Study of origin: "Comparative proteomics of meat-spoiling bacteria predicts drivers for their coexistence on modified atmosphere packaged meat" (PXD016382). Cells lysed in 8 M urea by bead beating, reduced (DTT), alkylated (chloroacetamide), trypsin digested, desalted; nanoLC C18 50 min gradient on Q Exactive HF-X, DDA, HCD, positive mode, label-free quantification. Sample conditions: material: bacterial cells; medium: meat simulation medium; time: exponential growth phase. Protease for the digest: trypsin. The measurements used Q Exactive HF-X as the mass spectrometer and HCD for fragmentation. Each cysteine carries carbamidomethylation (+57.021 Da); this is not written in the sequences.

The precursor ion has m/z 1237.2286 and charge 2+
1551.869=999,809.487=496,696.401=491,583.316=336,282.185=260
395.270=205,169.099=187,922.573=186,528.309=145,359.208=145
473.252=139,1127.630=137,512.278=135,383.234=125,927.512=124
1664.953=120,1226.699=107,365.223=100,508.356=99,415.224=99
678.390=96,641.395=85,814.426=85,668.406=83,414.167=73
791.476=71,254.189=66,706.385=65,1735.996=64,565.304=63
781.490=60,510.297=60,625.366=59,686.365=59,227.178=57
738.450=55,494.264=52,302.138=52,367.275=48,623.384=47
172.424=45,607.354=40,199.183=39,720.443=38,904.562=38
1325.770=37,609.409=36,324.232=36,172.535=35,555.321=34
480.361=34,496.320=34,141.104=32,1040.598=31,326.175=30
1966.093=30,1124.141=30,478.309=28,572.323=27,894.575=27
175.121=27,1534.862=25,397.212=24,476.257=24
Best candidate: ILPAITEALPEVVSIIQNVNPSR [90%]
Molecular formula: C111H189N29O34
Mass error: +19.2 ppm
Intensity explained: 74%
Order taken from the database: P10-E11, P21-S22
Identified fragments:
1551.869 → y14+
809.487 → b8+
583.316 → int PAITEA
282.185 → int LPA
395.270 → b4+
169.099 → int PA
922.573 → b9+
359.208 → y3+
473.252 → y4+
1127.630 → y10+
512.278 → int PAITE
383.234 → int PAIT
927.512 → y8+
1664.953 → y15+
1226.699 → y11+
508.356 → b5+
415.224 → int AITE
814.426 → y7+
791.476 → b8-H2O+
1735.996 → y16+
781.490 → a8+
625.366 → int PEVVSI
686.365 → y6+
227.178 → b2+
738.450 → b7+
302.138 → int TEA
367.275 → a4+
199.183 → a2+
720.443 → b7-H2O+
904.562 → b9-H2O+
1325.770 → y12+
609.409 → b6+
324.232 → b3+
480.361 → a5+
141.104 → int PA-CO
1040.598 → y9+
326.175 → int PEV
1966.093 → y18+
1124.141 → y21++
572.323 → y5+
894.575 → a9+
175.121 → y1+